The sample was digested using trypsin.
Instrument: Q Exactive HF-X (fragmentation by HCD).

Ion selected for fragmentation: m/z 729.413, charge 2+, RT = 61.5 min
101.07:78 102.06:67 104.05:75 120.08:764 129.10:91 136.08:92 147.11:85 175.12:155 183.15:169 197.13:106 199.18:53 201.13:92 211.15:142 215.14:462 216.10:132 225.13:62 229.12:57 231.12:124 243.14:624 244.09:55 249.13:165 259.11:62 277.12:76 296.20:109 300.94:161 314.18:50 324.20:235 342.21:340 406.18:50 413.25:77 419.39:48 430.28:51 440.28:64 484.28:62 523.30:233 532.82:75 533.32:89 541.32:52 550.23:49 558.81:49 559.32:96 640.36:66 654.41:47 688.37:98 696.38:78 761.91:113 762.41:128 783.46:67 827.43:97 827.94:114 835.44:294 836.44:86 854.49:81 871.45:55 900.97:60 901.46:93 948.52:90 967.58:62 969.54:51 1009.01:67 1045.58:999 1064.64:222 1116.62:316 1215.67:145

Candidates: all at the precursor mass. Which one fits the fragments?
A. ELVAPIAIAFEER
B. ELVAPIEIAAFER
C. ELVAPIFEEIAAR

ELVAPIFEEIAAR, listed as C.

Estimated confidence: very strong, 99%
Annotation: 1045.58 y9, 120.08 immonium F, 243.14 b2, 215.14 a2, 342.21 b3, 1116.62 y10, 835.44 y7, 324.20 b3-H2O, 523.30 y9 2+, 183.15 int(PI-CO), 249.13 int(FE-CO), 175.12 y1, 1215.67 y11, 211.15 int(PI), 688.37 y6, 559.32 y5, 948.52 y8, 413.25 b4, 277.12 int(FE), 102.06 a1, 259.11 int(FE-H2O), 225.13 b2-H2O, 541.32 y5-H2O, 430.28 y4, 314.18 int(EIA), 558.81 y10 2+